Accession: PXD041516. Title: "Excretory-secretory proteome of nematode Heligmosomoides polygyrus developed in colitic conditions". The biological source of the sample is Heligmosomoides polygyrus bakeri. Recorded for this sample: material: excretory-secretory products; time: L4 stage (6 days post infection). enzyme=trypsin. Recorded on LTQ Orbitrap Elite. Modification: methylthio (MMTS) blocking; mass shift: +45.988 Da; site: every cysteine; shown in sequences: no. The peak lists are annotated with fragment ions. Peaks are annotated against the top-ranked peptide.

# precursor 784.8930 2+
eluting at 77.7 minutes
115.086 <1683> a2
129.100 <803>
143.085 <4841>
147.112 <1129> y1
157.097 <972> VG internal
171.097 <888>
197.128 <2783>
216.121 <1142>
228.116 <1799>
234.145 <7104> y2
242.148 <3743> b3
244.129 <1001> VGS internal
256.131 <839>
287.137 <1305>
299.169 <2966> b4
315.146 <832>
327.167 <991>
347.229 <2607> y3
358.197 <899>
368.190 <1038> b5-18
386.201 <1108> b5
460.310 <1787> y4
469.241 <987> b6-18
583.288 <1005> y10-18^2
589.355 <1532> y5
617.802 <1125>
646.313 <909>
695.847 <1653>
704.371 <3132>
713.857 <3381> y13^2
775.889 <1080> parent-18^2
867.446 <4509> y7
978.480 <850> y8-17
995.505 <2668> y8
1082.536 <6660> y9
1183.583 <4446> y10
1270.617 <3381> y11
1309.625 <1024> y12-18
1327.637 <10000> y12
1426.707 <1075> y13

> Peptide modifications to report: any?
Modifications to report: none.

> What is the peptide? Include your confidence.
AAVGSTSQYDELISK
Est. probability: 99%
Alternative assignments: none

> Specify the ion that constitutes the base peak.
m/z 1327.637 is labelled y12, which refers to the last 12 residues (GSTSQYDELISK), charge 1+.

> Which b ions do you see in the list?
b3, b4 and b5.

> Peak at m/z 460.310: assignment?
At m/z 460.310 the ion is y4, which denotes the last 4 residues (LISK), charge 1+.

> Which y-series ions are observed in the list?
y1, y2, y3, y4, y5, y7, y8, y9, y10, y11, y12 and y13.